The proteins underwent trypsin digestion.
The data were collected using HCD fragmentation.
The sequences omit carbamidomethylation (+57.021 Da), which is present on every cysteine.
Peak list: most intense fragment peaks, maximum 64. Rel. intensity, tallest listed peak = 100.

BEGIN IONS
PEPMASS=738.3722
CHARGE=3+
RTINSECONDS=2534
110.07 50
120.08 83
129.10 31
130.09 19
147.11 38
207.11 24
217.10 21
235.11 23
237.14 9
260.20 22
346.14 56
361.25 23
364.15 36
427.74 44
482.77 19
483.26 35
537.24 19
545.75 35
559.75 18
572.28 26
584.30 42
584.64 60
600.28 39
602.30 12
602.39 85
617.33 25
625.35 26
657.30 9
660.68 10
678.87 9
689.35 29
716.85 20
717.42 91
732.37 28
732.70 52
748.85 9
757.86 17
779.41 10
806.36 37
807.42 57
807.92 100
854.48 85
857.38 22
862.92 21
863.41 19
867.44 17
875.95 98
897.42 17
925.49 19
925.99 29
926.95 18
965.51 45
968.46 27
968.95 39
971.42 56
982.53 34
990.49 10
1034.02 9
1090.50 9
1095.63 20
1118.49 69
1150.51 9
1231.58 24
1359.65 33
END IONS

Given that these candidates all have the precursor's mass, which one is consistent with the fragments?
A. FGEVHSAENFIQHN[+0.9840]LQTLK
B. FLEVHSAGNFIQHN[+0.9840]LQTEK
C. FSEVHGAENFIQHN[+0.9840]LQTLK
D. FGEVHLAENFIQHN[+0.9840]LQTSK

C fits best.

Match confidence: 0.98
Annotated peaks: [(807.92, "y14^2+ M+1"), (875.95, "y15^2+"), (717.42, "y6"), (602.39, "y5"), (854.48, "y7"), (120.08, "immonium F"), (1118.49, "b10"), (807.42, "y14^2+"), (346.14, "b3-18"), (971.42, "b9"), (732.70, "p-17^3+"), (110.07, "immonium H"), (965.51, "y8-17"), (427.74, "y7^2+"), (600.28, "b5"), (968.95, "b17-17^2+"), (147.11, "y1"), (806.36, "b14^2+"), (364.15, "b3"), (483.26, "y8-17^2+"), (982.53, "y8"), (1359.65, "b12"), (129.10, "y1-18"), (689.35, "y18^3+"), (925.99, "y16^2+ M+1"), (732.37, "p-18^3+"), (968.46, "b17-18^2+"), (572.28, "a5"), (617.33, "y16^3+"), (207.11, "a2"), (1231.58, "b11"), (361.25, "y3"), (235.11, "b2"), (260.20, "y2"), (857.38, "b8"), (217.10, "b2-18"), (862.92, "b15^2+"), (1095.63, "y9"), (925.49, "y16^2+"), (130.09, "y1-17"), (482.77, "y8-18^2+"), (559.75, "b10^2+"), (926.95, "b16^2+"), (867.44, "y15-17^2+"), (678.87, "y11^2+"), (1090.50, "a10"), (748.85, "b13^2+"), (237.14, "int VH"), (657.30, "b6")]